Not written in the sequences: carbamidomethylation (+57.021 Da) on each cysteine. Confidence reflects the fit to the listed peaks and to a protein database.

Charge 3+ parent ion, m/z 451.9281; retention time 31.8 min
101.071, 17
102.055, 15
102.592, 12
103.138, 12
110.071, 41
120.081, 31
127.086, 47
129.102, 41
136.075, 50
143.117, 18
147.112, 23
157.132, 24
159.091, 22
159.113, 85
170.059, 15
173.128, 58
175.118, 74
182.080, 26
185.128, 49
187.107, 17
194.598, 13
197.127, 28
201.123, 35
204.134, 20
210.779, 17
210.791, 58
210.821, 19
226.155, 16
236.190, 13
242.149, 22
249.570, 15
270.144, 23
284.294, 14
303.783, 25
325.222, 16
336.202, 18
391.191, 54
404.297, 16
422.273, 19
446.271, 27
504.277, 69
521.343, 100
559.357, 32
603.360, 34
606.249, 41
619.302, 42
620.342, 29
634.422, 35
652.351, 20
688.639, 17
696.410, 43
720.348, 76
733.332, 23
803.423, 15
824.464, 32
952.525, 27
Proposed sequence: KPVPVITDISQ(deam)R
Estimated probability: 98%
PTMs: deamidation on Q11
Calculated mass: 1352.7664 Da
Mass error: -2.9 ppm
Protein match: Uncharacterized protein LOC116289438 (LOC116289438, A0A6P8HHZ6)
Residues: 10-21
Observed mass: 1352.762 Da
Order not fixed by the main ion series: K1-P2, S10-Q11
Peak identities: y1 at 175.12, y3 at 391.19, y4 at 504.28, y5 at 619.30, y6 at 720.35, b2 at 226.16, b3 at 325.22, b4 at 422.27, b5 at 521.34, b6 at 634.42

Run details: organism=Actinia fragacea. Sample details: extract: SDT buffer protein extract, trypsin digest. Proteins were proteolysed with trypsin. Fragmentation was carried out by HCD, with Q Exactive HF as the instrument.